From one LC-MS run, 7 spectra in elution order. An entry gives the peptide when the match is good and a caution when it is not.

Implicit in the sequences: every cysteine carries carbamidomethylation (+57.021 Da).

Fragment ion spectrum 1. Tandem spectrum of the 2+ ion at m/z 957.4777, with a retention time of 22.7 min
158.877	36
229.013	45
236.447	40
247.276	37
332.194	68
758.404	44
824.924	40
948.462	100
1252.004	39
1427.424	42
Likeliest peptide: EHDQTLHEKVDHLNAK - 60%
Assigned peaks:
948.462  parent-H2O²⁺
332.194  y3
758.404  y13-NH3²⁺

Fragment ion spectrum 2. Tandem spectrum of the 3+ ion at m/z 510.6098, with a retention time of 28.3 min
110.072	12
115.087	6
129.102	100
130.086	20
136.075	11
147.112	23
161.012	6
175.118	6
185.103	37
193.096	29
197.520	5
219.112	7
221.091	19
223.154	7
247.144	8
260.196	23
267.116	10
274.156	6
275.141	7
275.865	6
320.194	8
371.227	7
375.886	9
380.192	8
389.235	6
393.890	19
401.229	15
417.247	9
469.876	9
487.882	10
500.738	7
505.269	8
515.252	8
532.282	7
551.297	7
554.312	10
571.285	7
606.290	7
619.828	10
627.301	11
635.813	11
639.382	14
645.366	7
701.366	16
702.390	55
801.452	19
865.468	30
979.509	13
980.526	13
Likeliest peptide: KYMKNPEHIEIK - 99%
Assigned peaks:
129.102  y1-H2O
865.468  y7
260.196  y2
147.112  y1
130.086  y1-NH3
701.366  y11²⁺
639.382  y5
979.509  y8
110.072  H immonium
136.075  Y immonium
627.301  b10-NH3²⁺
635.813  b10²⁺
619.828  y10²⁺
554.312  y9²⁺
320.194  y5²⁺
380.192  internal EHI
571.285  b9²⁺
371.227  y3-H2O
551.297  b4
275.141  b2-NH3
274.156  b2-H2O
389.235  y3

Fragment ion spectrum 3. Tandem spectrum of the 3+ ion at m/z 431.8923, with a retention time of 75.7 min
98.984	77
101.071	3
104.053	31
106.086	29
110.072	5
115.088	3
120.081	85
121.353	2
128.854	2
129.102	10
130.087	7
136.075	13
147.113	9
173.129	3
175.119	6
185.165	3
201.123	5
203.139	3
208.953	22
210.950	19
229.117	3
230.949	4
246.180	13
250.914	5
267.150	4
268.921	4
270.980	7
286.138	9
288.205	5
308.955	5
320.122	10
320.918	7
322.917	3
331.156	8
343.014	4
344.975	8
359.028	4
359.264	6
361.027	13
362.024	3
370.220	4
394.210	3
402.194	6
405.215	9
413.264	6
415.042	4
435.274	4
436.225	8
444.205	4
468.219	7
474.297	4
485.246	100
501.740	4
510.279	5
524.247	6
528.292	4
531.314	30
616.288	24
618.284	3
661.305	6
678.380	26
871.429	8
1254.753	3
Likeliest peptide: RVNDMFGDIVK - 99%
Assigned peaks:
485.246  b4
120.081  b2-NH3²⁺
104.053  M immonium
531.314  y5
678.380  y6
616.288  b5
246.180  y2
320.122  internal FGD
129.102  y1-H2O
147.113  y1
286.138  internal GDI
405.215  y7²⁺
468.219  b4-NH3
130.087  y1-NH3
359.264  y3
201.123  internal DI-CO
474.297  y4
370.220  b3
229.117  internal DI

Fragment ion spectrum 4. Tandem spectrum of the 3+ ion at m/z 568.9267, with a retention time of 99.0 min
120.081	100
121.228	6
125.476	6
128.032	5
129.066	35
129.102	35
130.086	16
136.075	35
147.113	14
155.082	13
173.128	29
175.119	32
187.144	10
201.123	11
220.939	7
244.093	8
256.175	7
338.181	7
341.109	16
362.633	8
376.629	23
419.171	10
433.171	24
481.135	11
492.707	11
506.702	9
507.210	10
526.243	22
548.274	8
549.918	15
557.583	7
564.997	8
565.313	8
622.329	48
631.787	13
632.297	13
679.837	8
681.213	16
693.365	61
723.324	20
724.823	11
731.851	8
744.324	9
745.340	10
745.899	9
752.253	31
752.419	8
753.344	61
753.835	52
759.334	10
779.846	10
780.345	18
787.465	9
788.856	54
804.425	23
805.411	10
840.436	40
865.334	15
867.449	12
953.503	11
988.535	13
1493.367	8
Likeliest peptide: DVADM[Oxidation]M[Oxidation]GISQSYISR - 60%
Assigned peaks:
840.436  y7
136.075  Y immonium
175.119  y1
752.253  b7
865.334  b8
953.503  y8

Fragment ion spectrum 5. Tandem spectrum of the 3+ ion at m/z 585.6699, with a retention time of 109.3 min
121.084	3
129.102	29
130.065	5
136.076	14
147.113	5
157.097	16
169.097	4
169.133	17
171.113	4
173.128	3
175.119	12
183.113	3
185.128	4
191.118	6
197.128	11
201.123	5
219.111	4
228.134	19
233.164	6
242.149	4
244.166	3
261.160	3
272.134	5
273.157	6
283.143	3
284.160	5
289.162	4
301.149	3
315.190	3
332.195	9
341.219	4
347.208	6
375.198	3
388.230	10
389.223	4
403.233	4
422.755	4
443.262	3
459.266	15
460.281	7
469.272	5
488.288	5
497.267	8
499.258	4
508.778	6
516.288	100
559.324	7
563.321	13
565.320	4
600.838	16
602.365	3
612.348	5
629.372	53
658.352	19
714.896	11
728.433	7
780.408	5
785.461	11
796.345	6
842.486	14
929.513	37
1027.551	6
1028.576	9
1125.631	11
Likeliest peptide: GVAFLAAPVSGGVIGAVNR - 99%
Assigned peaks:
516.288  y5
629.372  y6
929.513  y10
129.102  a2
228.134  b3
169.133  internal PV-CO
157.097  b2
459.266  y4
842.486  y9
563.321  y12²⁺
175.119  y1
785.461  y8
1125.631  y12
197.128  internal PV
388.230  y3
1028.576  y11
332.195  internal AFL
559.324  b6
728.433  y7
347.208  a4
233.164  internal FL-CO
191.118  internal AF-CO
1027.551  b12
272.134  y2-NH3
284.160  internal PVS
488.288  b5
612.348  b7-H2O
171.113  internal VA
403.233  internal AFLA
185.128  internal LA
242.149  internal IGA
219.111  internal AF
289.162  y2
499.258  y5-NH3
169.097  internal AP
341.219  internal VIGA
375.198  b4
315.190  y6²⁺
301.149  internal VSGG
261.160  internal FL

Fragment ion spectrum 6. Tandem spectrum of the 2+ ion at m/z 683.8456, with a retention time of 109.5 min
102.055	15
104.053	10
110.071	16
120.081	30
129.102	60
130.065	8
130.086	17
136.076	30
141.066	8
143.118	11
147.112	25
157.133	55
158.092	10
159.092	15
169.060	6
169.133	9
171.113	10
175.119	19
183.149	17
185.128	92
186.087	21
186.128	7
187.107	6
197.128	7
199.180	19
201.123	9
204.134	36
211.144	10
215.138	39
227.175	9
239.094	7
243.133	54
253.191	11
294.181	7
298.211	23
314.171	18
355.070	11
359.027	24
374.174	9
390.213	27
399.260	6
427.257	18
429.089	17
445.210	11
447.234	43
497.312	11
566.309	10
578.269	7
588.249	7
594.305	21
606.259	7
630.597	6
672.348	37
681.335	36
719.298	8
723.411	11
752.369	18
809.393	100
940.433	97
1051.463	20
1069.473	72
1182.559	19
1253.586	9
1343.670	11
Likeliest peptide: LAIEMGASFGWGK - 99%
Assigned peaks:
809.393  y8
940.433  y9
185.128  b2
1069.473  y10
129.102  y1-H2O
157.133  a2
243.133  internal IE
447.234  y4
215.138  internal IE-CO
204.134  y2
681.335  y6
120.081  F immonium
390.213  y3
147.112  y1
298.211  b3
594.305  y5
1051.463  y10-H2O
1182.559  y11
427.257  b4
752.369  y7
314.171  internal AIE
130.086  y1-NH3
159.092  W immonium
102.055  E immonium
445.210  internal AIEM
104.053  M immonium
374.174  internal IEM
1253.586  y12
399.260  a4
187.107  y2-NH3

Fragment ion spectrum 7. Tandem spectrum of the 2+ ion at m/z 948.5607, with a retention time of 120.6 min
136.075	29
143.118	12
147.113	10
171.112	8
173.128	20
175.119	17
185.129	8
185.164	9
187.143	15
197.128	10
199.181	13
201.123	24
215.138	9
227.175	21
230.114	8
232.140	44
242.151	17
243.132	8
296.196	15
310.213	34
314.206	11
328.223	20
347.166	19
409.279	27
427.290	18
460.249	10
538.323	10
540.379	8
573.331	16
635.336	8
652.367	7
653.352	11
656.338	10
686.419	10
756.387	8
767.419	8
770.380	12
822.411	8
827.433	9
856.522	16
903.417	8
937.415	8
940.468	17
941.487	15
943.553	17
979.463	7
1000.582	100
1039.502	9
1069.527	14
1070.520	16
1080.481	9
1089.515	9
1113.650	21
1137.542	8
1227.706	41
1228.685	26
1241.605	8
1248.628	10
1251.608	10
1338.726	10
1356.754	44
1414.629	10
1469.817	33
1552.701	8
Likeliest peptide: LLTVIENIGSGLILIDGR - 99%
Assigned peaks:
1000.582  y10
1356.754  y13
232.140  y2
1227.706  y12
310.213  b3-H2O
1469.817  y14
409.279  b4-H2O
201.123  internal TV
227.175  b2
1113.650  y11
328.223  b3
173.128  internal TV-CO
347.166  y3
427.290  b4
943.553  y9
175.119  y1
856.522  y8
573.331  y5
187.143  internal LT-CO
296.196  internal LTV-H2O
199.181  a2
143.118  internal IG-CO
314.206  internal LTV
460.249  y4
1338.726  y13-H2O
197.128  internal LT-H2O
686.419  y6
215.138  internal LT
171.112  internal IG
243.132  internal IE
540.379  b5

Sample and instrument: This sample is of Bacillus atrophaeus ATCC 9372 origin. Sample details: strain: ATCC 9372; material: spores; extract: SDS-PAGE single band, trypsin digest. Digestion of the proteins employed trypsin. Acquisition was done on Q Exactive HF.